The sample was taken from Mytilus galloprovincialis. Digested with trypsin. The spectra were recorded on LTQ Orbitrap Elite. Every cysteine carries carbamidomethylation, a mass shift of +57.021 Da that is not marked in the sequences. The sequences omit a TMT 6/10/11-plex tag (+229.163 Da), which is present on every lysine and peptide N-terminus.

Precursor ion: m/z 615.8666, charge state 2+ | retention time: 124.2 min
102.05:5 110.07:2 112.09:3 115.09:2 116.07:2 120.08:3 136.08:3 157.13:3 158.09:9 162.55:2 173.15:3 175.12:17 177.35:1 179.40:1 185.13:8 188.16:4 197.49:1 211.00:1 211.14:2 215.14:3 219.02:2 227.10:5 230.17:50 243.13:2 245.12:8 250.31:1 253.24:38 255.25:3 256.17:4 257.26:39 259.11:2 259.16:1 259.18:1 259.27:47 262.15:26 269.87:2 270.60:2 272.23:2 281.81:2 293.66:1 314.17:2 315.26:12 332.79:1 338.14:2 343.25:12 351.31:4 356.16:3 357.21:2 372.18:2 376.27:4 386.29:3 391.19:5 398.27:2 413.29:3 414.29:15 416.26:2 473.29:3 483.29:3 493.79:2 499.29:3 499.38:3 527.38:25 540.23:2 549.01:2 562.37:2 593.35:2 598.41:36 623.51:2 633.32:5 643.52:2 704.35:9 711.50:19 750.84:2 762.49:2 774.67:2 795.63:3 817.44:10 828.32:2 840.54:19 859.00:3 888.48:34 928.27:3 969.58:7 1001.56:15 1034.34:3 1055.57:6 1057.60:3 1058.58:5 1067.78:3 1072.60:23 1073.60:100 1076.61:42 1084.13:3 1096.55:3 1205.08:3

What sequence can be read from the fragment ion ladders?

Neutral precursor mass: 1229.719 Da, from m/z 615.8666 at charge 2+.

y series read C-terminus first; origin at water plus a proton (19.018):
y1 175.12: +156.10 = R
y2 262.15: +87.03 = S
y3 391.19: +129.04 = E
y5 633.32: +242.13 = possibly E + L/I (order not shown)
y6 704.35: +71.03 = A
y7 817.44: +113.09 = L/I
y8 888.48: +71.04 = A
From the final y ion to the full peptide (MH+): 342.25 = L/I with the terminal +229.16

b series, N-terminal residue first, counted from a proton (1.007):
b1 343.25: +342.24 = L/I with the terminal +229.16
b2 414.29: +71.04 = A
b3 527.38: +113.09 = L/I
b4 598.41: +71.03 = A
b5 711.50: +113.09 = L/I
b6 840.54: +129.04 = E
b7 969.58: +129.04 = E
(MH+ - H2O) less the final b ion: 243.14 = possibly R + S (order not shown)

With a calculated mass of 1229.718 Da, LALALEESR is the matched peptide. The mass differences alone cannot distinguish L from I.

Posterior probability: 99%
Peaks accounted for: 102.05 -> immonium E; 112.09 -> immonium R-NH3; 158.09 -> y1-NH3; 175.12 -> y1; 230.17 -> intact tag; 245.12 -> y2-NH3; 256.17 -> internal-ALA; 262.15 -> y2; 314.17 -> internal-ALE; 315.26 -> a1; 343.25 -> b1; 372.18 -> internal-LEE; 386.29 -> a2; 391.19 -> y3; 414.29 -> b2; 499.38 -> a3; 527.38 -> b3; 598.41 -> b4; 633.32 -> y5; 704.35 -> y6; 711.50 -> b5; 817.44 -> y7; 840.54 -> b6; 888.48 -> y8; 969.58 -> b7